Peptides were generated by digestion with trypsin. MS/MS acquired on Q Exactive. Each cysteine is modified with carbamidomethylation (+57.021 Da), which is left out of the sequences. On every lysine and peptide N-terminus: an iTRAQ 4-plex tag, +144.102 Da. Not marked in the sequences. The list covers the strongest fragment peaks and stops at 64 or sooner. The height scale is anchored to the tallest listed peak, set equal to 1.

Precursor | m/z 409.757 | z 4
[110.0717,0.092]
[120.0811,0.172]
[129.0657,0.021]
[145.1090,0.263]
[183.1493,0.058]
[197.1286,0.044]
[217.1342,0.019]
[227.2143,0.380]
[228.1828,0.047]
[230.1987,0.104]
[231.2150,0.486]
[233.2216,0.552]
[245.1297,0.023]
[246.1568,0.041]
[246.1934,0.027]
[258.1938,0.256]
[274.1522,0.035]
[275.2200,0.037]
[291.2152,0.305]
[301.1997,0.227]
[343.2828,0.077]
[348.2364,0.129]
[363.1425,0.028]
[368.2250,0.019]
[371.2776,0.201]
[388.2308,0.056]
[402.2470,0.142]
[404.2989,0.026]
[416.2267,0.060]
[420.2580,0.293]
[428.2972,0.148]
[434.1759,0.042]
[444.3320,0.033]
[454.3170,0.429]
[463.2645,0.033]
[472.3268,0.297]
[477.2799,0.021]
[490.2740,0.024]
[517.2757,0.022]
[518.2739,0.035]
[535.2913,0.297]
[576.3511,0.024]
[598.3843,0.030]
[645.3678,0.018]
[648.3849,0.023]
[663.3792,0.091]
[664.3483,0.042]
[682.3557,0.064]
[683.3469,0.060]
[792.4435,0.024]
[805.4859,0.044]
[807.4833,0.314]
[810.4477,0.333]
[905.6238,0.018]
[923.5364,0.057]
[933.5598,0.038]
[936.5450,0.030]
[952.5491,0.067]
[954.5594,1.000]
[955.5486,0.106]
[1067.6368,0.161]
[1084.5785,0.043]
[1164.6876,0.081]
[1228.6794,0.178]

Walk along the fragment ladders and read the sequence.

Precursor (4+) at m/z 409.757: neutral mass 1634.999 Da.

Series: y; read from: C-terminus; start: water plus a proton (19.018):
y1 291.2152: +272.1974 = K(+144.10)
y2 420.2580: +129.0428 = E
y4 807.4833: +387.2253 = a gap that could be D + K(+144.10)
y5 954.5594: +147.0761 = F
y6 1067.6368: +113.0774 = L/I
y7 1164.6876: +97.0508 = P
From the final y ion to the whole peptide (MH+): 471.32 = a gap of unknown composition

b series from the N-terminal end, starting value H+ (1.007):
b1 258.1938: +257.1865 = L/I with the terminal +144.10
b2 371.2776: +113.0838 = L/I
b3 472.3268: +101.0492 = T

Together the steps give LLTPLF{387.2253}EK, with each open stretch written as its mass. I and L are not distinguished.

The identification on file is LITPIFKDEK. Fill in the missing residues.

387.2253: K[iTRAQ4plex]D, 387.224 by calculation
Calculated mass 1634.997 Da; observed 1634.999 Da.

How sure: firm
Interpreted peaks:
| m/z | ion |
|---|---|
| 291.2152 | y1 |
| 420.2580 | y2 |
| 807.4833 | y4 |
| 954.5594 | y5 |
| 1067.6368 | y6 |
| 1164.6876 | y7 |
| 258.1938 | b1 |
| 371.2776 | b2 |
| 472.3268 | b3 |
| 402.2470 | y2-H2O |
| 517.2757 | y3-H2O |
| 936.5450 | y5-H2O |
| 454.3170 | b3-H2O |
| 230.1987 | a1 |
| 343.2828 | a2 |
| 444.3320 | a3 |
| 388.2308 | KD internal |
| 648.3849 | IFKD internal |
| 664.3483 | FKDE internal |
| 120.0811 | imm(F) |
| 145.1090 | tag ion |